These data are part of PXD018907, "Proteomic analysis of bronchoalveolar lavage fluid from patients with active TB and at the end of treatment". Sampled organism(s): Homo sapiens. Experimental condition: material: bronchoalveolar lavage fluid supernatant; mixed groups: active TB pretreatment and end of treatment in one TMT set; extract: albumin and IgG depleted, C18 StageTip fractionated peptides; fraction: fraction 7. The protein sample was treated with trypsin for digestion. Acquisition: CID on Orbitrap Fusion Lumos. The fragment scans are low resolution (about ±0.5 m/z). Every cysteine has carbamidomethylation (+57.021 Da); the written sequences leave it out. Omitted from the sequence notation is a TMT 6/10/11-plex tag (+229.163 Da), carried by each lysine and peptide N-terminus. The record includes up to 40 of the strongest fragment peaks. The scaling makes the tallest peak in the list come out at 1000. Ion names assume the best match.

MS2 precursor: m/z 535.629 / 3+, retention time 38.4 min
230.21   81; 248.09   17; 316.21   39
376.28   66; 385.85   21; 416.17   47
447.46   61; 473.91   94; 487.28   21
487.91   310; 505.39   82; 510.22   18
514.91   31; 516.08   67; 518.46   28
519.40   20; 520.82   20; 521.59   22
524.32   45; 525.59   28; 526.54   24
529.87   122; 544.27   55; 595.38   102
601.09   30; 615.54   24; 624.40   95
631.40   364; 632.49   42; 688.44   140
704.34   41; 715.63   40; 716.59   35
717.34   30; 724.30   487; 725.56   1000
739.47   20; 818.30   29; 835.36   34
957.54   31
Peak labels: [(376.28, "y1 +K"), (447.46, "y2 +A"), (631.40, "y4 +PS"), (316.21, "y4²⁺"), (595.38, "y8²⁺"), (416.17, "b1 +W"), (544.27, "b2 +Q"), (704.34, "b3 +C"), (818.30, "b4 +N"), (487.91, "b5²⁺ +R"), (615.54, "b8²⁺ +PSA"), (529.87, "p-H2O³⁺"), (632.49, "y4 13C")]
Assignment: WQCNRPSAK
ID confidence: confident, 99%
Lower-ranked matches: nothing close
Modified residues: only the fixed ones; Share of listed intensity explained: 34%; Observed mass: 1603.865 Da